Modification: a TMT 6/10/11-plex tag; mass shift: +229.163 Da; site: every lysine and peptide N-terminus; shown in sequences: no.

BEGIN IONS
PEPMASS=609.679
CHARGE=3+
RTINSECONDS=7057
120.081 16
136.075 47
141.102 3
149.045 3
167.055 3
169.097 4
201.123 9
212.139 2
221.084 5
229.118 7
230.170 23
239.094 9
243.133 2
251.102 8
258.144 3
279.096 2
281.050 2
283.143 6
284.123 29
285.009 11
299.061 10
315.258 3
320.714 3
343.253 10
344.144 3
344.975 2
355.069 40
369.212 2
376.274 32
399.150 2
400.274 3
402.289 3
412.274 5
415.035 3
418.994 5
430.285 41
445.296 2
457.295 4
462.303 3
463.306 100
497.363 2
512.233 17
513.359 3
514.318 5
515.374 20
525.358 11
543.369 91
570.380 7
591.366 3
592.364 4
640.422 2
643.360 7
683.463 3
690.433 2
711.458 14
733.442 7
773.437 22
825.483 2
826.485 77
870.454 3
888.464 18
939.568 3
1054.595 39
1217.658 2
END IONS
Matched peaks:
m/z 120.081: immonium F
m/z 136.075: immonium Y
m/z 141.102: internal PA-CO
m/z 169.097: internal PA
m/z 201.123: internal SI
m/z 229.118: internal DI
m/z 230.170: tag ion
m/z 251.102: internal DY-CO
m/z 279.096: internal DY
m/z 284.123: internal PAD
m/z 315.258: a1
m/z 343.253: b1
m/z 344.144: internal DID
m/z 369.212: internal SIPA
m/z 376.274: y1
m/z 402.289: a2
m/z 412.274: b2-H2O
m/z 430.285: b2
m/z 445.296: y2-H2O
m/z 463.306: y2
m/z 512.233: internal PADID
m/z 515.374: a3
m/z 525.358: b3-H2O
m/z 543.369: b3
m/z 592.364: y3-H2O
m/z 640.422: b4
m/z 683.463: a5
m/z 711.458: b5
m/z 773.437: y4
m/z 826.485: b6
m/z 870.454: y5-H2O
m/z 888.464: y5
m/z 939.568: b7
m/z 1054.595: b8
m/z 1217.658: b9
ID: LSIPADIDYFSK (0.99)
Explained intensity: 81%
Bonds covered: 11 of 11
Protein: GH24245p (Dmel\CG4610, Q9W245)
Position in protein: 601-612
Species: Drosophila melanogaster
Precursor neutral mass: 1826.015 Da
Order taken from the database: none

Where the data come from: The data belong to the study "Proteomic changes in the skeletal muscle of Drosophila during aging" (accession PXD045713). The sample was prepared from Drosophila melanogaster. The proteins were cleaved with trypsin. How were the spectra acquired? On Orbitrap Fusion, using HCD.